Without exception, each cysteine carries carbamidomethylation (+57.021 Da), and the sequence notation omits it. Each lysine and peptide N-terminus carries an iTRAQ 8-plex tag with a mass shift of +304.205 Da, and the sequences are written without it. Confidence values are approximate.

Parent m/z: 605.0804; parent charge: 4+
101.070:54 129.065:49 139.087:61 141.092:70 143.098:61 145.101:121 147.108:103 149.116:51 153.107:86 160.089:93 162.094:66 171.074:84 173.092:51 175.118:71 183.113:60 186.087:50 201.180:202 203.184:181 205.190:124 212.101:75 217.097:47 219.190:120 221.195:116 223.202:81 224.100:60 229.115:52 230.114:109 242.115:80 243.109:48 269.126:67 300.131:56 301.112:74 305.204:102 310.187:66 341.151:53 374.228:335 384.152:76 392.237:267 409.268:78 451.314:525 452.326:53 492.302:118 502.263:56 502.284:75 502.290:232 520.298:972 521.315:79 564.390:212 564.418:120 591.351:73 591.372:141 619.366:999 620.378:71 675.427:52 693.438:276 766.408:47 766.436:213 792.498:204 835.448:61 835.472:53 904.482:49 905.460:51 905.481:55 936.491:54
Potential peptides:
* SQVFSTAADGQTQVEIK 0.90
Modified residues: only the fixed ones
Formula: C91[13C]14H173N27[15N]2O35
Calculated monoisotopic mass: 2416.3059 Da
Mass error: -5.6 ppm
Cleavages seen: 7 of 16
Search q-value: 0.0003
Species: Mus musculus
Neutral mass: 2416.292 Da
Stretches of unproven order: S5-Q13, E15-I16
Ion assignments:
101.070 54 Imm-Q
129.065 49 unassigned
139.087 61 unassigned
141.092 70 unassigned
143.098 61 unassigned
145.101 121 unassigned
147.108 103 unassigned
149.116 51 unassigned
153.107 86 unassigned
160.089 93 unassigned
162.094 66 unassigned
171.074 84 unassigned
173.092 51 unassigned
175.118 71 unassigned
183.113 60 unassigned
186.087 50 internal GQ
201.180 202 unassigned
203.184 181 unassigned
205.190 124 unassigned
212.101 75 unassigned
217.097 47 unassigned
219.190 120 unassigned
221.195 116 unassigned
223.202 81 unassigned
224.100 60 unassigned
229.115 52 internal VE
230.114 109 unassigned
242.115 80 unassigned
243.109 48 unassigned
269.126 67 unassigned
300.131 56 unassigned
301.112 74 internal DGQ
305.204 102 unassigned
310.187 66 unassigned
341.151 53 unassigned
374.228 335 unassigned
384.152 76 unassigned
392.237 267 b1
409.268 78 unassigned
451.314 525 y1
452.326 53 unassigned
492.302 118 a2
502.263 56 unassigned
502.284 75 unassigned
502.290 232 b2-H2O
520.298 972 b2
521.315 79 unassigned
564.390 212 unassigned
564.418 120 unassigned
591.351 73 unassigned
591.372 141 a3
619.366 999 b3
620.378 71 unassigned
675.427 52 y3-H2O
693.438 276 y3
766.408 47 unassigned
766.436 213 b4
792.498 204 y4
835.448 61 b5-H2O
835.472 53 unassigned
904.482 49 unassigned
905.460 51 unassigned
905.481 55 unassigned
936.491 54 unassigned

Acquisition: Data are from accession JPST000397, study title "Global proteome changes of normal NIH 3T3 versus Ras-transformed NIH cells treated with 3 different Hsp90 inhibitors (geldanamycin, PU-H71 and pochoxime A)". The sample was prepared from Mus musculus. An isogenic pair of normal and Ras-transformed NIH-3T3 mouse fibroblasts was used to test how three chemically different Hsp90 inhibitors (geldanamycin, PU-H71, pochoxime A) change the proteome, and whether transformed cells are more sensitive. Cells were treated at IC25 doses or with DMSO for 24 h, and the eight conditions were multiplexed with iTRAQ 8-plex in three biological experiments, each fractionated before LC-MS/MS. The protein sample was treated with trypsin for digestion. Spectra from TripleTOF 5600.